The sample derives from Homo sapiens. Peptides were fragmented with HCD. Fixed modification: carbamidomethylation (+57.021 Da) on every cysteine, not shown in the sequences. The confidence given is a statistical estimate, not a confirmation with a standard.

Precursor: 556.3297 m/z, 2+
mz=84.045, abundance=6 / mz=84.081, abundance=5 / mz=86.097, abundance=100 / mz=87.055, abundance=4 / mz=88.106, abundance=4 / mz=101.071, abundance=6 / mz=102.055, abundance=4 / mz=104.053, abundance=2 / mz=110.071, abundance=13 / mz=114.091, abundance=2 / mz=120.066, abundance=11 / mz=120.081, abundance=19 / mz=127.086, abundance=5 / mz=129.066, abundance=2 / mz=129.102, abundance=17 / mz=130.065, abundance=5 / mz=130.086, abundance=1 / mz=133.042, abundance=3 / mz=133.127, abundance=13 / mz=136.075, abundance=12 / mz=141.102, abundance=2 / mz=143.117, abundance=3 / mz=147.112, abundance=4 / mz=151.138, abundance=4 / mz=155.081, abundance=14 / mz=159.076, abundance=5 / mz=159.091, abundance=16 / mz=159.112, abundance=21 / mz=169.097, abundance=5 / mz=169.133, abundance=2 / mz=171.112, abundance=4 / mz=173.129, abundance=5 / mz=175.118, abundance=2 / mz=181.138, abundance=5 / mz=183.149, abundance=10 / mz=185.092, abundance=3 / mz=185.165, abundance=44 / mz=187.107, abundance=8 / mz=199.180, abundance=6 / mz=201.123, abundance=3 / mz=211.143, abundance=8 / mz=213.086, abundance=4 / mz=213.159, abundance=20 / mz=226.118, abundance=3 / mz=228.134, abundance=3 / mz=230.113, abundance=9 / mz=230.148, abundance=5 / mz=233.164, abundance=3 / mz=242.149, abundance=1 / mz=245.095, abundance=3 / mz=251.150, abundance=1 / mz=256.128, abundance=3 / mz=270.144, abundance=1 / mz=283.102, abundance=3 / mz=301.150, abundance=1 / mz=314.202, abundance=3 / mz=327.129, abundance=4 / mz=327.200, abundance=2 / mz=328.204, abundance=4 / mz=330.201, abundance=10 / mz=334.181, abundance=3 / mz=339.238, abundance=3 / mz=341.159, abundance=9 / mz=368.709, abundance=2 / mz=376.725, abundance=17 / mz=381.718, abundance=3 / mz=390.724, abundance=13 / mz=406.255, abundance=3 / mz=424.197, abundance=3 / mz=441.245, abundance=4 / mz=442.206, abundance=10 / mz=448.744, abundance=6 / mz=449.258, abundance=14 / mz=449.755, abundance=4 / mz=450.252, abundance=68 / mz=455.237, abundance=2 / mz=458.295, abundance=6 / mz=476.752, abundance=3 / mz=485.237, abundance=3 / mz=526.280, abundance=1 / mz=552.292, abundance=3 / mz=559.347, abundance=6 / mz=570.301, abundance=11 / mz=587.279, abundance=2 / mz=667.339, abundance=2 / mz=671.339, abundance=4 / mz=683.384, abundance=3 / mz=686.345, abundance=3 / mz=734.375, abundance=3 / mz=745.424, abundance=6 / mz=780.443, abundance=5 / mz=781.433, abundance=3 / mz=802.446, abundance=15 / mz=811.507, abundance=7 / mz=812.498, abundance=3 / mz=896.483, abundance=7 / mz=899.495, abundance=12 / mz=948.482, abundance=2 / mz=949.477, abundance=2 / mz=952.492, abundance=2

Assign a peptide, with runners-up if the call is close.
LVPGWTKPIT
Probability correct: 0.99

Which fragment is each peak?
84.081 -> immonium K-17 | 86.097 -> immonium L/I | 102.055 -> y1-18 | 120.066 -> y1 | 127.086 -> internal-PG-28 | 155.081 -> internal-PG | 159.091 -> immonium W | 183.149 -> internal-PI-28 | 185.165 -> a2 | 211.143 -> internal-PI | 213.159 -> b2 | 230.148 -> internal-TK | 327.200 -> internal-TKP | 330.201 -> y3 | 339.238 -> internal-KPI | 341.159 -> internal-PGW | 441.245 -> y8-18^2 | 442.206 -> internal-PGWT | 450.252 -> y8^2 | 458.295 -> y4 | 559.347 -> y5 | 570.301 -> internal-PGWTK | 745.424 -> y6 | 802.446 -> y7 | 899.495 -> y8

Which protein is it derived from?
Isocitrate dehydrogenase [NADP], mitochondrial (IDH2, P48735), residues 160 to 169.

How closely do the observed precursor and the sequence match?
By calculation the m/z is 556.3291, which means an error of +1.0 ppm.

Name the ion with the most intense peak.
Peak at m/z 86.097, assigned immonium L/I: the immonium ion of leucine or isoleucine.

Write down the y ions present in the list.
y1, y3, y4, y5, y6, y7 and y8.